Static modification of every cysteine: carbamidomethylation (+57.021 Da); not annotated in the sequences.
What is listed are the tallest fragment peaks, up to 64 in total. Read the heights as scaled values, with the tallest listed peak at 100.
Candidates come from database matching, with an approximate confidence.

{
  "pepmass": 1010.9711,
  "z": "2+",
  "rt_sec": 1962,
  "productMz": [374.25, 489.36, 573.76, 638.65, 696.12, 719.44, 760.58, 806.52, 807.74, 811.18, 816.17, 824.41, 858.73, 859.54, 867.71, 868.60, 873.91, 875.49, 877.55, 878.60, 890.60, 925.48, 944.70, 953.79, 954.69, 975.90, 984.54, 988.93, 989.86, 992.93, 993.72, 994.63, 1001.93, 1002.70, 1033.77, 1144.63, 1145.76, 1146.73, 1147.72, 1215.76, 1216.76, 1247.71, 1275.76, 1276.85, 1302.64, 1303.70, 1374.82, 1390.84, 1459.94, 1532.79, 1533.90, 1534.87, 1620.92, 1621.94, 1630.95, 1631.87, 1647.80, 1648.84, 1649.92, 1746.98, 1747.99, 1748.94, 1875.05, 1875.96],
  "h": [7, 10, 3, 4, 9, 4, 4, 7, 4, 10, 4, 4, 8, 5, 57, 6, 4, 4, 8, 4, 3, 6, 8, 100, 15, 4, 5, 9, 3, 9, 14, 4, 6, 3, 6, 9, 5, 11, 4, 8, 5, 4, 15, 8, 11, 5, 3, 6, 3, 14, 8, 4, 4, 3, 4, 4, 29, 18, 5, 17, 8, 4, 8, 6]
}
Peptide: N[Deamidated]GDITEDELRASTEDVQK
Conf.: 0.85
Close rivals: something unlisted (0.15)
Mods: deamidation on N1
Calculated mass: 2019.9233 Da
Mass error: +2.2 ppm
Share of listed intensity explained: 75%
Backbone bonds with an ion: 15 of 17
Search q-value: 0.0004
From protein: Ribosome-recycling factor (frr, P81101)
Organism: Bacillus subtilis
Observed mass: 2019.928 Da
Order taken from the database: G2-D3, T13-E14
Peak labels: 953.79 is y17^2 | 867.71 is y15^2 | 1647.80 is b15 | 1648.84 is b15 isotope | 1746.98 is b16 | 1275.76 is y11 | 1532.79 is b14 | 1146.73 is y10 | 1302.64 is b12 | 811.18 is y14^2 | 489.36 is y4 | 1144.63 is b10 | 696.12 is y12^2 | 1747.99 is b16 isotope | 944.70 is y17-18^2 | 1276.85 is y11 isotope | 1215.76 is b11 | 1533.90 is b14 isotope | 877.55 is y8 | 1875.05 is b17 | 374.25 is y3 | 806.52 is y7 | 1033.77 is y9 | 1875.96 is b17 isotope | 1390.84 is y12 | 1216.76 is b11 isotope | 1145.76 is b10 isotope | 1303.70 is b12 isotope | 638.65 is y11^2 | 824.41 is b15^2 | 1147.72 is y10 isotope | 878.60 is y8 isotope | 1620.92 is y14 | 719.44 is y6 | 760.58 is y13^2 | 875.49 is b8 | 1621.94 is y14 isotope

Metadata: Material from Bacillus subtilis subsp. subtilis str. 168 was analysed. Digestion: trypsin. Fragmentation by CID. Fragment m/z values are accurate only to about 0.5.